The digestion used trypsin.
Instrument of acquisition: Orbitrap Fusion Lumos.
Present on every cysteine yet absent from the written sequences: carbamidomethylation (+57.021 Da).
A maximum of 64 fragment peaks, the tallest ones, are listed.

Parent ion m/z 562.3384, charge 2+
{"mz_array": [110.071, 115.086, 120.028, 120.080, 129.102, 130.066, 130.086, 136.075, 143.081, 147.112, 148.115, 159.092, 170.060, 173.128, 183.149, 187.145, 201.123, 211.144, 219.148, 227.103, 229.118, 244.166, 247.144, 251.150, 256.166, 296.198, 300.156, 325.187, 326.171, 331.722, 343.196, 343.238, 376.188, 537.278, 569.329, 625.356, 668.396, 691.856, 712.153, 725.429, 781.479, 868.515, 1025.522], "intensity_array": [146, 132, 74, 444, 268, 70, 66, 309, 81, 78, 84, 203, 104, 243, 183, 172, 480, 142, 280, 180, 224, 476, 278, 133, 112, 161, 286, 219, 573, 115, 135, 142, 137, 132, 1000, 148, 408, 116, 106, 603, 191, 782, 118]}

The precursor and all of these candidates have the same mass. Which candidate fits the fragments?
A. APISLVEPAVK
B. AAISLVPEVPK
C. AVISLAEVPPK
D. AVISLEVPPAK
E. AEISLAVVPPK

Option: B; peptide: AAISLVPEVPK. Matched b and y ions per candidate: 1 for A, 10 for B, 3 for C, 2 for D and 2 for E.

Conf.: 99%
Interpreted peaks:
y5	569.329
y8	868.515
int VPE	326.171
y2	244.166
y6	668.396
y1-H2O	129.102
b4-H2O	325.187
y7	781.479
y3	343.238
b4	343.196
a2	115.086
b3	256.166
b2	143.081
y1	147.112
y1-NH3	130.086